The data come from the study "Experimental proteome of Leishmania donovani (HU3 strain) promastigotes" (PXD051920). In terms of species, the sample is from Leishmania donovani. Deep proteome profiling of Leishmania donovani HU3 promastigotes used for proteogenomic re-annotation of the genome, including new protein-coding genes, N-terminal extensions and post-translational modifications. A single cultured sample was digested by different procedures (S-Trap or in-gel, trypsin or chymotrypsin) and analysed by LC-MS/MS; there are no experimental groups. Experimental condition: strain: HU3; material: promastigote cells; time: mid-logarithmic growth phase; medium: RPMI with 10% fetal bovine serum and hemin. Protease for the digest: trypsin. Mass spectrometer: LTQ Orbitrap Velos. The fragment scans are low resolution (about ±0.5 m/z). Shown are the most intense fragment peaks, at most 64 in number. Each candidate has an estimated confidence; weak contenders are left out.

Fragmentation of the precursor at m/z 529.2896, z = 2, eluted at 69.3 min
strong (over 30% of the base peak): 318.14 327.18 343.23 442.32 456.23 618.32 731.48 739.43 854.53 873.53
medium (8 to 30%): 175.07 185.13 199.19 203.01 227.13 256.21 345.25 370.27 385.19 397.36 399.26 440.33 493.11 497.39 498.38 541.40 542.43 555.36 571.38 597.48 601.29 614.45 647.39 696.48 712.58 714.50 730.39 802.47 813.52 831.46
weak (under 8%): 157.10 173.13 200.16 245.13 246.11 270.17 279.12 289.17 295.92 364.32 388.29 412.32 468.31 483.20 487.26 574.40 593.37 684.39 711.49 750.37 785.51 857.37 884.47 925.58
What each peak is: y1 175.07, y2 289.17, y3 388.29, y5 618.32, y6 731.48, y7 802.47, y8 873.53, b2 185.13, b3 256.21, b4 327.18, b5 440.33, b6 555.36, y3-H2O 370.27, y5-NH3 601.29, y7-NH3 785.51, a5 412.32
Candidates: {"AIAAIDDVNR": "near certain, 99%"}
PTMs: none | Chemical formula: C44H76N14O16 | Share of listed intensity explained: 24% | Backbone bonds with an ion: 8 of 9 | Protein match: Ribosomal protein L1a, putative (CGC20_25535, A0A3S5H7L0) | Position in protein: 172-181 | Protein's organism: Leishmania donovani | Neutral mass: 1056.565 Da | Stretches of unproven order: A1-I2